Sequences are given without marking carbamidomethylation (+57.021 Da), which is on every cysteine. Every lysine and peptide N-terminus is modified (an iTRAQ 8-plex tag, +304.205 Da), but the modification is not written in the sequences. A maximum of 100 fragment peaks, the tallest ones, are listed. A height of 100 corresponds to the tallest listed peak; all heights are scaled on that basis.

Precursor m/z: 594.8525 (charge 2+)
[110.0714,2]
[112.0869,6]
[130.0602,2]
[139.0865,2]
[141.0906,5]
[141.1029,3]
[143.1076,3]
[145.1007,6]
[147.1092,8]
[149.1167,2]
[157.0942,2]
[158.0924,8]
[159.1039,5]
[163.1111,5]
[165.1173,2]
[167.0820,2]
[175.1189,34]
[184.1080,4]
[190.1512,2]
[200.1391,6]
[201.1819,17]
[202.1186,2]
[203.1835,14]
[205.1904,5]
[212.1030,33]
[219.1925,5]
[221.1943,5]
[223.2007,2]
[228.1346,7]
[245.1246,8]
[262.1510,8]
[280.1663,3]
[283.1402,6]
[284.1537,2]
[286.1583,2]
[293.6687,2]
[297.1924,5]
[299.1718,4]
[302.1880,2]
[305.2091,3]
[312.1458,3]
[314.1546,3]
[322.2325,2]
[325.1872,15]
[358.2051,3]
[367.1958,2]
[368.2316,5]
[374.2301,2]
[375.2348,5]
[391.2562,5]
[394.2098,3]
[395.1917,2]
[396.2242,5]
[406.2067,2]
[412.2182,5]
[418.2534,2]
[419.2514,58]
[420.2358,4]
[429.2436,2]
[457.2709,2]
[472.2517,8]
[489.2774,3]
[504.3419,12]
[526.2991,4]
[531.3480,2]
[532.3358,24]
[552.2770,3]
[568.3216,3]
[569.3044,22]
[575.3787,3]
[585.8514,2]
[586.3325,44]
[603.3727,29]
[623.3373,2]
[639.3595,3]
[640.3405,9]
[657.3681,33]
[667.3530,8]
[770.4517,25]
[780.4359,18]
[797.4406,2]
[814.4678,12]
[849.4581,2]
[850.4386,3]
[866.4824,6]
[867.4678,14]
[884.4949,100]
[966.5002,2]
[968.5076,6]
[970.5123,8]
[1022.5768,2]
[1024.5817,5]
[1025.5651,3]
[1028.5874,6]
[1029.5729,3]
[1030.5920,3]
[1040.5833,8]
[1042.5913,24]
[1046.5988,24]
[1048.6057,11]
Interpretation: NIAPNISR, probability 99%
Mods: only the fixed ones
Molecular formula: C44[13C]7H89N16[15N]O15
Mass error: -2.1 ppm
Matched intensity: 52%
Backbone bonds with an ion: 7 of 7
Precursor neutral mass: 1187.690 Da
Peak identities: {"112.0869": "R-NH3 immonium", "158.0924": "y1-NH3", "175.1189": "y1", "184.1080": "internal PN-CO", "200.1391": "internal NI-CO", "212.1030": "internal PN", "228.1346": "internal NI", "245.1246": "y2-NH3", "262.1510": "y2", "283.1402": "internal APN", "293.6687": "y5 2+", "325.1872": "internal PNI", "358.2051": "y3-NH3", "375.2348": "y3", "391.2562": "a1", "396.2242": "internal IAPN", "412.2182": "internal PNIS", "419.2514": "b1", "472.2517": "y4-NH3", "489.2774": "y4", "504.3419": "a2", "532.3358": "b2", "568.3216": "y5-H2O", "569.3044": "y5-NH3", "575.3787": "a3", "585.8514": "parent-H2O 2+", "586.3325": "y5", "603.3727": "b3", "639.3595": "y6-H2O", "640.3405": "y6-NH3", "657.3681": "y6", "770.4517": "y7", "797.4406": "b5-NH3", "814.4678": "b5"}

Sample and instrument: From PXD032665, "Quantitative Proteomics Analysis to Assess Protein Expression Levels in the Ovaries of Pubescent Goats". The sample is from Capra hircus. Proteolytic enzyme: trypsin. Spectra from Q Exactive HF.